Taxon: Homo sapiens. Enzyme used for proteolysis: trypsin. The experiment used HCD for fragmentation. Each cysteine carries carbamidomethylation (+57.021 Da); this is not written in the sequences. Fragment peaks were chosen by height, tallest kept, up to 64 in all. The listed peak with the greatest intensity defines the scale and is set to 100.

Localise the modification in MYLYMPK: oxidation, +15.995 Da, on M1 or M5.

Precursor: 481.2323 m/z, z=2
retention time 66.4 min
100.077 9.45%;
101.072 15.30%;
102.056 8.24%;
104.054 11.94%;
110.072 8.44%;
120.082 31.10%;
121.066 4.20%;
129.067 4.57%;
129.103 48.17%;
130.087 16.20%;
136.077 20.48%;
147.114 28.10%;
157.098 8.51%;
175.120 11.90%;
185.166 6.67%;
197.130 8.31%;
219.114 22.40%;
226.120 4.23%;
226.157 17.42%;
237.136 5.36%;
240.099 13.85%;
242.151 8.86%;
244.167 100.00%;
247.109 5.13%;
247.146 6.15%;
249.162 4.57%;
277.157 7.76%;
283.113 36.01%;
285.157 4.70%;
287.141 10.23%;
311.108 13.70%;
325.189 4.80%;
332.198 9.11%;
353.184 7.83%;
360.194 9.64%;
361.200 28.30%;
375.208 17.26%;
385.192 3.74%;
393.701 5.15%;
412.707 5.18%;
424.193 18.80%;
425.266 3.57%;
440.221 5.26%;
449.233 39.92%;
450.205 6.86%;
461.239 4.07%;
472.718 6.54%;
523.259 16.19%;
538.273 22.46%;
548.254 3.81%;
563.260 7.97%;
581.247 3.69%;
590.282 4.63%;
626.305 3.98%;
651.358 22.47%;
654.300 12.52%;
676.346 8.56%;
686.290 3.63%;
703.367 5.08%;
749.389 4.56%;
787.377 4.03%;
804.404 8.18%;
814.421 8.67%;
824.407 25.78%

The site of modification is M1; the peptide is M[Oxidation]YLYMPK. b3 at 424.193, y4 at 538.273 and y5 at 651.358: consistent with M1, not with M5.

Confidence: 99%
Labelled peaks: 104.054 is immonium M; 129.103 is y1-H2O; 130.087 is y1-NH3; 136.077 is immonium Y; 147.114 is y1; 226.157 is y2-H2O; 244.167 is y2; 247.109 is b2-CH4SO; 283.113 is a2; 311.108 is b2; 360.194 is b3-CH4SO; 375.208 is y3; 424.193 is b3; 440.221 is internal YLY; 449.233 is precursor-CH4SO²⁺; 472.718 is precursor-NH3²⁺; 523.259 is b4-CH4SO; 538.273 is y4; 651.358 is y5; 654.300 is b5-CH4SO; 814.421 is y6